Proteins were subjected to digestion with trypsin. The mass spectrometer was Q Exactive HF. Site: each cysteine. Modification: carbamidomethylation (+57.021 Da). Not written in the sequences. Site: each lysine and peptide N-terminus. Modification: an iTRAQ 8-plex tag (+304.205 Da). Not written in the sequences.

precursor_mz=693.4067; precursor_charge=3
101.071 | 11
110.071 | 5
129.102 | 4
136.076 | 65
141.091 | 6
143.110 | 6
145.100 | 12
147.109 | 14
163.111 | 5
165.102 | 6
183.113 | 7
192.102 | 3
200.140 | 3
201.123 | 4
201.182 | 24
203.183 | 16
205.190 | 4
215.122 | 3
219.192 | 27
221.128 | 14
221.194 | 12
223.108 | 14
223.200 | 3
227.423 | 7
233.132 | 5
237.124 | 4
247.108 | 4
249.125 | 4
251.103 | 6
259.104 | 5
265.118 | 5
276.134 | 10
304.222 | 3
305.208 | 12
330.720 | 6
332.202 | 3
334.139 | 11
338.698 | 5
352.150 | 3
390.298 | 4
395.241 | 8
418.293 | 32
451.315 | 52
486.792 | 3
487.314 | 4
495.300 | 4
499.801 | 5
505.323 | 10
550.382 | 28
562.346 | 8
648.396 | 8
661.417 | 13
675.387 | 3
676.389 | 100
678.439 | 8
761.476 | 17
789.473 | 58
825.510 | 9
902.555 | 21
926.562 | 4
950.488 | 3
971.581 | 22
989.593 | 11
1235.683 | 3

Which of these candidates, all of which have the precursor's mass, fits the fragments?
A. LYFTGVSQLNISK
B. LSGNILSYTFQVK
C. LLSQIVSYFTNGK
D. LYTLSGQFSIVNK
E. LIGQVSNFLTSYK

B

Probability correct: 0.99
Matched peaks: 101.071 is immonium Q, 136.076 is immonium Y, 183.113 is int LS-H2O, 201.123 is int LS, 223.108 is int SY-CO, 237.124 is int YT-CO, 247.108 is int YT-H2O, 251.103 is int SY, 259.104 is int SGN, 265.118 is int YT, 276.134 is int FQ, 334.139 is int SYT-H2O, 352.150 is int SYT, 390.298 is a1, 418.293 is b1, 451.315 is y1, 487.314 is b2-H2O, 505.323 is b2, 550.382 is y2, 562.346 is b3, 648.396 is a4, 661.417 is y3-NH3, 676.389 is b4, 678.439 is y3, 761.476 is a5, 789.473 is b5, 825.510 is y4, 902.555 is b6, 926.562 is y5, 971.581 is b7-H2O, 989.593 is b7, 1235.683 is b9-H2O